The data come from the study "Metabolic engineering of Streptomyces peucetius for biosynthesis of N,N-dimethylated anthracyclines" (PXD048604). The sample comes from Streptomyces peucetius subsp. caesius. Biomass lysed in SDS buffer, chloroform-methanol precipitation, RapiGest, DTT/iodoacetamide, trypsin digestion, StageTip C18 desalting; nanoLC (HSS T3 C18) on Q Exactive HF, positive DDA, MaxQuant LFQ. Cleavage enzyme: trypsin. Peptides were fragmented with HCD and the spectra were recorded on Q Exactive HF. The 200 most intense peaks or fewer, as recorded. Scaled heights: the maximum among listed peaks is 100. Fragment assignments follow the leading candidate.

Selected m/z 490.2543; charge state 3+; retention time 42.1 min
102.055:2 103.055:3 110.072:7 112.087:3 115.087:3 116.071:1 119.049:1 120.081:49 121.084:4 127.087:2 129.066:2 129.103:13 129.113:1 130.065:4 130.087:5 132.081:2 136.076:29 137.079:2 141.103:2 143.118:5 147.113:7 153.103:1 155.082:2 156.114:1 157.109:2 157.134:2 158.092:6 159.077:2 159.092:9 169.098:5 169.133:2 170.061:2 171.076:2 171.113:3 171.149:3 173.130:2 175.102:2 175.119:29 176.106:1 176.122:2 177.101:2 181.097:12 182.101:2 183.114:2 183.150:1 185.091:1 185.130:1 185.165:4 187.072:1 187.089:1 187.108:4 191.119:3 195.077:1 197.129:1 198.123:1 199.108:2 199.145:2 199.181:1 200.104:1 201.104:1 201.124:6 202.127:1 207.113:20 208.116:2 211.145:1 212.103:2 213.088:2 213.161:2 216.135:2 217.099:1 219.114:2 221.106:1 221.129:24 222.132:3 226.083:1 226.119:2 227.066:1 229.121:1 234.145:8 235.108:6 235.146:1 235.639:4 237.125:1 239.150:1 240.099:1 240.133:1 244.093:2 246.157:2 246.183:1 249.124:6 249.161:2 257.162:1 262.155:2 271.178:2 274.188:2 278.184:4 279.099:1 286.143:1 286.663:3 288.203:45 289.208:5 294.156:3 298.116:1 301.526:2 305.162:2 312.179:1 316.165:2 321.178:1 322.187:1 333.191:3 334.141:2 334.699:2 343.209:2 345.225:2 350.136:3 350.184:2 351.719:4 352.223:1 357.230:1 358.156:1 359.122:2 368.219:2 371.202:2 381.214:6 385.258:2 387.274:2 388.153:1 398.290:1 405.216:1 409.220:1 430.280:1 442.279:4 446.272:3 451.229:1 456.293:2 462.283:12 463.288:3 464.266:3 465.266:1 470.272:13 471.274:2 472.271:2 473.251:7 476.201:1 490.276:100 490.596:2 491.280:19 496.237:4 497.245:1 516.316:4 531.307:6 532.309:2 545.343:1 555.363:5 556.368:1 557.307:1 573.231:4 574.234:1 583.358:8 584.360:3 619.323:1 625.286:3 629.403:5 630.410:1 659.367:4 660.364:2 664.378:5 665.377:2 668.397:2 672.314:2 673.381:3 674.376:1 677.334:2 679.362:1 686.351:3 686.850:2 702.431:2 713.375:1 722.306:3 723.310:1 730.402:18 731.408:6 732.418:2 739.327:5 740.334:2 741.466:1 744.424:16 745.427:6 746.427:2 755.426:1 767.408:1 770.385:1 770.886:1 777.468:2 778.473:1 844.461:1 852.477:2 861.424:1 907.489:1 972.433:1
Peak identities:
120.081 Imm-F
470.272 b4
129.103 y1-H2O
583.358 b5
234.145 y2
147.113 y1
381.214 y3
555.363 a5
130.087 y1-NH3
739.327 y6
442.279 a4
496.237 y4
121.084 Imm-F 13C
235.639 b4 2+
171.149 a2
350.136 internal DFS
625.286 y5
584.360 b5 13C
112.087 Imm-R-NH3
722.306 y6-NH3
471.274 b4 13C
102.055 Imm-E
216.135 y2-H2O
359.122 internal NED
740.334 y6 13C
199.145 b2
371.202 internal VRD
235.146 y2 13C
556.368 a5 13C
129.113 Imm-R
844.461 b7
497.245 y4 13C
723.310 y6-NH3 13C
Best hit: VVRDIFNEDFSK - very strong, 99%
PTMs: none
Formula: C66H101N17O21
Calculated mass: 1467.7358 Da
Share of listed intensity explained: 20%
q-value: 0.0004
Protein: Rne/Rng family ribonuclease (OGH68_11815, A0ABY6I5J3)
Measured neutral mass: 1467.741 Da
Order not fixed by the main ion series: R3-D4